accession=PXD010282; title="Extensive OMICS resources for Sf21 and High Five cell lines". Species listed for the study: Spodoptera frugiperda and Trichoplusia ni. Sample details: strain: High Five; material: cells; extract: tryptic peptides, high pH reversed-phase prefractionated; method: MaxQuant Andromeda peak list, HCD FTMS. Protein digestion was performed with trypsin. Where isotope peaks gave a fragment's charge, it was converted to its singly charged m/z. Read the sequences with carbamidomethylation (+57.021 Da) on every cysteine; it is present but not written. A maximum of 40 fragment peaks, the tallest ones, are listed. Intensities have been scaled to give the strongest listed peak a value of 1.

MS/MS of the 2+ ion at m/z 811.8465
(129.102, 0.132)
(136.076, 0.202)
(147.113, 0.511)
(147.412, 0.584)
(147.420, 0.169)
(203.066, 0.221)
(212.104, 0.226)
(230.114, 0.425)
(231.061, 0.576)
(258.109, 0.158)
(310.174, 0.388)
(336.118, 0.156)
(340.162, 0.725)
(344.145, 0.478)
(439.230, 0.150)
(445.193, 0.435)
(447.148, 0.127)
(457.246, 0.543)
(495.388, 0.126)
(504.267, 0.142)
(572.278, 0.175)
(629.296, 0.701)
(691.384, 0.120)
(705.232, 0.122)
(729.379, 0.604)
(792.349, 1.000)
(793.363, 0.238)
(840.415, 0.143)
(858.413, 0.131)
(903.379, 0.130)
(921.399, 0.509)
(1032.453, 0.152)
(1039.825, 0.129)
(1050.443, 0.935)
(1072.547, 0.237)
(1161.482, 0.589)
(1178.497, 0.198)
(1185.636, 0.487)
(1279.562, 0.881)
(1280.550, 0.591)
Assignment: DDITQEEYGDFYK (0.99)
Formula: C72H99N15O28 | Intensity explained: 59% | Bonds covered: 11 of 12 | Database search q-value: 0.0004 | Measured neutral mass: 1621.678 Da | Cleavage: one end was not made by the enzyme | Order taken from the database: none
Assignments:
(129.102, 0.132) <y1-H2O>
(136.076, 0.202) <immonium Y>
(147.113, 0.511) <y1>
(147.412, 0.584) <n/a>
(147.420, 0.169) <n/a>
(203.066, 0.221) <a2>
(212.104, 0.226) <internal TQ-H2O>
(230.114, 0.425) <internal TQ>
(231.061, 0.576) <b2>
(258.109, 0.158) <internal QE>
(310.174, 0.388) <y2>
(336.118, 0.156) <internal YGD>
(340.162, 0.725) <n/a>
(344.145, 0.478) <b3>
(439.230, 0.150) <n/a>
(445.193, 0.435) <b4>
(447.148, 0.127) <n/a>
(457.246, 0.543) <y3>
(495.388, 0.126) <n/a>
(504.267, 0.142) <n/a>
(572.278, 0.175) <y4>
(629.296, 0.701) <y5>
(691.384, 0.120) <n/a>
(705.232, 0.122) <n/a>
(729.379, 0.604) <n/a>
(792.349, 1.000) <y6>
(793.363, 0.238) <n/a>
(840.415, 0.143) <n/a>
(858.413, 0.131) <n/a>
(903.379, 0.130) <n/a>
(921.399, 0.509) <y7>
(1032.453, 0.152) <n/a>
(1039.825, 0.129) <n/a>
(1050.443, 0.935) <y8>
(1072.547, 0.237) <n/a>
(1161.482, 0.589) <y9-NH3>
(1178.497, 0.198) <y9>
(1185.636, 0.487) <n/a>
(1279.562, 0.881) <n/a>
(1280.550, 0.591) <n/a>